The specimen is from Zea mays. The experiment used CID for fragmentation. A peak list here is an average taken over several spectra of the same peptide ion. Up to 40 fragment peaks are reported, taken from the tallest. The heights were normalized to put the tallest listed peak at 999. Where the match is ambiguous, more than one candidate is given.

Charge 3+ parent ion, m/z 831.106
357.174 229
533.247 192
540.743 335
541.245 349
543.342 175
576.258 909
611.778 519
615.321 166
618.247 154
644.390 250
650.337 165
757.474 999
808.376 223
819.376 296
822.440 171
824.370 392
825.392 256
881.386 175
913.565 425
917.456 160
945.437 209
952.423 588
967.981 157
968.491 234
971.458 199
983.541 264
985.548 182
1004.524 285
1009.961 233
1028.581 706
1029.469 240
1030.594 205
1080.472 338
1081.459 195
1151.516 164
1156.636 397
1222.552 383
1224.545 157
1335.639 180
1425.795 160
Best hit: LPPNAN[+0.9840]TDGAQAALQDGVLTVTVPK
ID confidence: 50%
Other candidates: LPPN[+0.9840]ANTDGAQAALQDGVLTVTVPK (45%)
Fragment ions for the leading candidate: 357.17 int LQD; 543.34 y5; 644.39 y6; 757.47 y7; 824.37 b8; 881.39 b9; 913.57 y9; 952.42 b10; 1028.58 y10; 1080.47 b11; 1081.46 b11 isotope; 1151.52 b12; 1156.64 y11; 1222.55 b13; 1335.64 b14